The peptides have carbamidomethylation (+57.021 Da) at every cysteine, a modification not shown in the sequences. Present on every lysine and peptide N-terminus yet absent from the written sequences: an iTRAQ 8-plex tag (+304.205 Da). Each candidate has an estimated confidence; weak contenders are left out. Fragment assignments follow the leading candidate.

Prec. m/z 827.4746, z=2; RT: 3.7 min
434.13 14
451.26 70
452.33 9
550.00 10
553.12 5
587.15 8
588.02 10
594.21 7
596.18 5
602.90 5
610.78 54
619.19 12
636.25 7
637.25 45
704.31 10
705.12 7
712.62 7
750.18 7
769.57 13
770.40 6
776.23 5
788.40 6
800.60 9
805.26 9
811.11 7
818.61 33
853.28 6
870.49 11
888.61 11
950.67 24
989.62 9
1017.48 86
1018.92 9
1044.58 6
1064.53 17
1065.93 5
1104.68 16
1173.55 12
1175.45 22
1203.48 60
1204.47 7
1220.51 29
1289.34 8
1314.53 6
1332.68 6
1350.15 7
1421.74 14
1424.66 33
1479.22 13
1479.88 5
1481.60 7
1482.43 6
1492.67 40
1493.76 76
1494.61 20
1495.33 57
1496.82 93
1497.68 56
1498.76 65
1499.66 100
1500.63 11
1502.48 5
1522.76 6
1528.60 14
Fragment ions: y1 +K 451.26, y3 +SV 637.25, y5 +SE 853.28, y6 +P 950.67, y7 +N 1064.53, y8 +R 1220.51, y8 2+ 610.78, b1 +E 434.13, b3 +RN 704.31, b5 +PS 888.61, b6 +E 1017.48, b7 +S 1104.68, b8 +V 1203.48, b5-H2O 870.49, precursor-H2O 2+ 818.61, y1 isotope 452.33, b8 isotope 1204.47
Hits:
#1 ERNPSESVK [0.99]
PTMs: only the fixed ones
Molecular formula: C56[13C]14H120N20[15N]2O23
Error: +2.4 ppm
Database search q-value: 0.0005
Species: Saccharomyces cerevisiae
Observed mass: 1652.935 Da
Order not shown by the fragments: none

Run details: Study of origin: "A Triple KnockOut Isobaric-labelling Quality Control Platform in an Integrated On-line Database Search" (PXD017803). Sample: Saccharomyces cerevisiae. The proteins had been digested by trypsin. Spectra were acquired by CID fragmentation. Fragment masses are of low resolution, good to about 0.5 m/z.